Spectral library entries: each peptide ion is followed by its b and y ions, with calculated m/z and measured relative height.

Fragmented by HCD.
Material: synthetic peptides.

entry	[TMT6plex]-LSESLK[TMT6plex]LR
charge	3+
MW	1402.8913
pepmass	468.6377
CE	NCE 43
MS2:
175.12 (100) "y1"
288.20 (12) "y2"
323.23 (2) "y3²⁺"
343.25 (28) "b1"
379.78 (3) "y4²⁺"
423.29 (17) "y5²⁺"
430.29 (22) "b2"
487.81 (3) "y6²⁺"
531.33 (22) "y7²⁺"
558.86 (22) "b6²⁺"
559.33 (31) "b3"
615.40 (8) "b7²⁺"
645.46 (2) "y3"
646.36 (24) "b4"
759.45 (7) "b5"
845.58 (3) "y5"
974.62 (1) "y6"
1061.65 (7) "y7"
END

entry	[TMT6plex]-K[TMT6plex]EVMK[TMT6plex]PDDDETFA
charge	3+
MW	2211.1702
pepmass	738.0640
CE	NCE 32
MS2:
237.12 (82) "y2"
294.22 (16) "b1²⁺"
338.17 (5) "y3"
358.74 (47) "b2²⁺"
408.27 (29) "b3²⁺"
473.79 (18) "b4²⁺"
587.43 (13) "b1"
652.42 (100) "b5²⁺"
716.47 (8) "b2"
758.46 (45) "b7²⁺"
815.98 (42) "b8²⁺"
873.49 (71) "b9²⁺"
909.35 (8) "y8"
938.01 (84) "b10²⁺"
946.58 (8) "b4"
988.53 (66) "b11²⁺"
1266.61 (5) "y9"
END

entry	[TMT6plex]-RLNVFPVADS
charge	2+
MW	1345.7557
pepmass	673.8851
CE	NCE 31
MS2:
106.05 (2) "y1"
221.08 (5) "y2"
292.11 (3) "y3"
386.27 (2) "b1"
430.27 (22) "b5²⁺"
478.80 (30) "b6²⁺"
488.24 (18) "y5"
528.33 (45) "b7²⁺"
563.85 (36) "b8²⁺"
613.40 (1) "b3"
621.36 (100) "b9²⁺"
635.30 (4) "y6"
712.47 (5) "b4"
859.54 (24) "b5"
1055.66 (7) "b7"
1126.69 (3) "b8"
END

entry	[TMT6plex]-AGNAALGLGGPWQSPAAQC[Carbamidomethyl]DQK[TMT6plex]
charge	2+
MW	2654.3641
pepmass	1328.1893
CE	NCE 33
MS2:
301.21 (15) "b1"
358.23 (6) "b2"
376.28 (31) "y1"
472.27 (21) "b3"
504.33 (100) "y2"
543.31 (38) "b4"
614.35 (74) "b5"
619.36 (16) "y3"
727.43 (75) "b6"
779.39 (26) "y4"
784.45 (56) "b7"
822.90 (4) "y12²⁺"
851.41 (2) "y13²⁺"
897.54 (68) "b8"
907.45 (23) "y5"
936.47 (1) "y15²⁺"
954.56 (36) "b9"
964.98 (3) "y16²⁺"
978.49 (24) "y6"
1011.58 (40) "b10"
1021.52 (4) "y17²⁺"
1049.52 (7) "y7"
1108.63 (1) "b11"
1146.58 (80) "y8"
1178.09 (2) "y21²⁺"
1233.61 (47) "y9"
1294.71 (13) "b12"
1361.67 (10) "y10"
1422.77 (19) "b13"
1509.80 (18) "b14"
1547.75 (2) "y11"
1644.80 (10) "y12"
1677.89 (3) "b16"
1701.82 (6) "y13"
1748.93 (2) "b17"
1758.84 (12) "y14"
1928.95 (5) "y16"
END

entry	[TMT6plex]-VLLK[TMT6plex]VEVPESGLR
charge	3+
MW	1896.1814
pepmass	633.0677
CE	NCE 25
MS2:
175.12 (21) "y1"
329.24 (19) "b1"
329.68 (2) "y6²⁺"
432.26 (62) "y4"
442.32 (7) "b2"
456.84 (14) "b4²⁺"
506.37 (19) "b5²⁺"
555.41 (5) "b3"
570.89 (58) "b6²⁺"
620.43 (73) "b7²⁺"
658.35 (25) "y6"
671.90 (9) "y10²⁺"
728.44 (13) "y11²⁺"
733.47 (100) "b9²⁺"
757.42 (22) "y7"
776.99 (5) "b10²⁺"
784.98 (34) "y12²⁺"
805.50 (18) "b11²⁺"
862.04 (31) "b12²⁺"
886.46 (11) "y8"
985.53 (8) "y9"
END

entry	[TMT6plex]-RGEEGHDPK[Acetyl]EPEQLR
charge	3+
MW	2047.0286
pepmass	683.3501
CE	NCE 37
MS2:
175.12 (5) "y1"
286.67 (2) "b3²⁺"
321.68 (1) "y5²⁺"
351.19 (4) "b4²⁺"
379.70 (2) "b5²⁺"
386.27 (2) "b1"
416.26 (4) "y3"
448.23 (9) "b6²⁺"
505.75 (100) "b7²⁺"
519.78 (13) "y8²⁺"
554.27 (1) "b8²⁺"
572.34 (2) "b3"
639.33 (4) "b9²⁺"
642.36 (25) "y5"
701.38 (3) "b4"
703.85 (6) "b10²⁺"
758.40 (4) "b5"
771.40 (9) "y6"
816.89 (2) "b12²⁺"
880.92 (1) "b13²⁺"
895.46 (3) "b6"
941.51 (4) "y7"
1010.49 (12) "b7"
1038.56 (43) "y8"
1153.58 (2) "y9"
END

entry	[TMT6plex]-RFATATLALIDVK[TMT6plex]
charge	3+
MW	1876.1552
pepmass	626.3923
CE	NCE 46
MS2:
193.64 (2) "b1²⁺"
267.17 (1) "b2²⁺"
302.69 (2) "b3²⁺"
353.22 (11) "b4²⁺"
376.28 (76) "y1"
386.27 (10) "b1"
388.73 (18) "b5²⁺"
439.26 (70) "b6²⁺"
475.34 (100) "y2"
495.80 (55) "b7²⁺"
531.32 (35) "b8²⁺"
533.34 (2) "b2"
587.86 (3) "b9²⁺"
590.37 (68) "y3"
604.38 (2) "b3"
703.46 (27) "y4"
705.42 (5) "b4"
776.46 (10) "b5"
816.54 (5) "y5"
877.51 (26) "b6"
887.58 (4) "y6"
990.59 (14) "b7"
1061.63 (15) "b8"
1174.71 (2) "b9"
END

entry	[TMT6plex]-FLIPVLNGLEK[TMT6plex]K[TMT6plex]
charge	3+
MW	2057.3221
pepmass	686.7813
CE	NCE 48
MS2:
367.27 (4) "y2²⁺"
376.28 (19) "y1"
377.24 (100) "b1"
431.79 (1) "y3²⁺"
488.33 (1) "y4²⁺"
490.32 (93) "b2"
516.84 (3) "y5²⁺"
573.87 (3) "y6²⁺"
603.41 (43) "b3"
630.41 (4) "y7²⁺"
679.94 (1) "y8²⁺"
700.46 (1) "b4"
728.47 (4) "y9²⁺"
733.53 (5) "y2"
799.53 (4) "b5"
862.58 (3) "y3"
1032.68 (3) "y5"
1146.72 (3) "y6"
1259.81 (1) "y7"
1455.93 (1) "y9"
END

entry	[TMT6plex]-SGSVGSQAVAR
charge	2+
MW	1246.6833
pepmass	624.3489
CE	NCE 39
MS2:
175.12 (100) "y1"
246.16 (28) "y2"
317.20 (34) "b1"
345.22 (8) "y3"
374.22 (12) "b2"
416.26 (9) "y4"
461.26 (33) "b3"
544.32 (4) "y5"
560.32 (35) "b4"
617.35 (36) "b5"
631.35 (7) "y6"
688.37 (26) "y7"
704.38 (25) "b6"
787.44 (14) "y8"
832.44 (37) "b7"
874.47 (9) "y9"
903.47 (60) "b8"
931.50 (30) "y10"
1002.54 (26) "b9"
1073.58 (25) "b10"
END